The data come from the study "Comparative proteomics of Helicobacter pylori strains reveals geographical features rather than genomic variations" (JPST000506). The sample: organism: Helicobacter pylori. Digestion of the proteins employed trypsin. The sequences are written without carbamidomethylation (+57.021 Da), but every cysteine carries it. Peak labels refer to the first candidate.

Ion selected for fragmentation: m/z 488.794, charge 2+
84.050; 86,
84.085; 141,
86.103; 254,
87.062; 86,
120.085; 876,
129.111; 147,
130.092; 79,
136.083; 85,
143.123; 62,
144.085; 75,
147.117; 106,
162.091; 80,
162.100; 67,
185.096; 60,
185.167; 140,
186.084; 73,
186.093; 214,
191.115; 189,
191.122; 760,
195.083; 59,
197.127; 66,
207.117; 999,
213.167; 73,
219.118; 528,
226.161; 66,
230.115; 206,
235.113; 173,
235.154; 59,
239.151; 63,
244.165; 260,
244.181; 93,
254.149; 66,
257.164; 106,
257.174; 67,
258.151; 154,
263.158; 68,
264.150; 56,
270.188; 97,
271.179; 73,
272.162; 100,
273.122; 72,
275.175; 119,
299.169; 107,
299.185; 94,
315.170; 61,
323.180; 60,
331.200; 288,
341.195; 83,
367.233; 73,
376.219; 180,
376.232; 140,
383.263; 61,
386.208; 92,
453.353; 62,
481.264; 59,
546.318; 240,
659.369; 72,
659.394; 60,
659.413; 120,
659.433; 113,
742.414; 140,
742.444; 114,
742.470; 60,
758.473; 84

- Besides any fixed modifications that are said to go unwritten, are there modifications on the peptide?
  No modifications to list.

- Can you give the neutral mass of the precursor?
  It comes to 975.573 Da, via (m/z − 1.00728) × 2.

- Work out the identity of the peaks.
  m/z 147.117: y1 +K
m/z 275.175: y2 +Q
m/z 376.219: y3 +T
m/z 546.318: y5 +GI
m/z 659.413: y6 +I
m/z 758.473: y7 +V
m/z 219.118: b2 +AF
m/z 130.092: y1-NH3
m/z 257.164: y2-H2O
m/z 258.151: y2-NH3
m/z 191.115: a2
m/z 120.085: imm. F

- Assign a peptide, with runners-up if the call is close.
  AFVIGITQK 99%

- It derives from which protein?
  Potassium channel protein (EGV97_02945, A0A1V3A3V3, Helicobacter pylori), residues 320 to 328; it is shared, with other genes numbering 25.

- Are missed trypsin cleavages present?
  No, none.